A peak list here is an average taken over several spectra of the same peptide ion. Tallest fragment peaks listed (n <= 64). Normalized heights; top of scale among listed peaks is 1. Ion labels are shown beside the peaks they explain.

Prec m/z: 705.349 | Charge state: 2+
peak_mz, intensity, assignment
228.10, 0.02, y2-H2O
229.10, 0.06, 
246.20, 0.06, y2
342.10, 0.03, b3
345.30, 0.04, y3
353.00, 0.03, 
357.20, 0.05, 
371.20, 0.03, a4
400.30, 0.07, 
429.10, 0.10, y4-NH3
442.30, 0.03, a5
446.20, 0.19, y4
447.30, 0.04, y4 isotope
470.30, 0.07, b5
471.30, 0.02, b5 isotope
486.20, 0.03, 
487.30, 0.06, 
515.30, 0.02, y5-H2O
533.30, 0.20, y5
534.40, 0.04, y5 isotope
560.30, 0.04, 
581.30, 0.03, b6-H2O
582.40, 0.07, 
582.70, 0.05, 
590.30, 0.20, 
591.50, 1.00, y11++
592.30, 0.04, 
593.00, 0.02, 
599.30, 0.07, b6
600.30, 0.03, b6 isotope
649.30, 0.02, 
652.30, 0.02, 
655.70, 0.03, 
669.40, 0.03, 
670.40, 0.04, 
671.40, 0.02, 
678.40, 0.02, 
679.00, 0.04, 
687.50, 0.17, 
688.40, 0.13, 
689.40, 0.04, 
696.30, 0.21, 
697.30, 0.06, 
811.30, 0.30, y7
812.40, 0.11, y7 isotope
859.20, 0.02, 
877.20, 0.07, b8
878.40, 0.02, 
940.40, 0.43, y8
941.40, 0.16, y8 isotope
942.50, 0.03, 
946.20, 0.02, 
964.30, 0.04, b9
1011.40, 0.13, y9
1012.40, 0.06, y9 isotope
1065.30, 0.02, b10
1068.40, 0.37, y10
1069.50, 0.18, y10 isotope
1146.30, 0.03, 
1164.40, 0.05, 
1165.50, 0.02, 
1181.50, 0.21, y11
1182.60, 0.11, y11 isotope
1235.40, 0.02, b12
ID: VELGAEDYSTVAR
Match confidence: 99%
Calculated mass: 1408.6834 Da | Share of listed intensity explained: 70% | Protein match: Multidrug resistance protein MdtF (mdtF, P37637) | Residues: 268-280 | Species: Escherichia coli | Order not shown by the fragments: V1-E2, D7-Y8

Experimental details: The sample is from Escherichia coli. Which fragmentation method? CID. Fragments were measured at unit resolution, so match them within 0.5 m/z.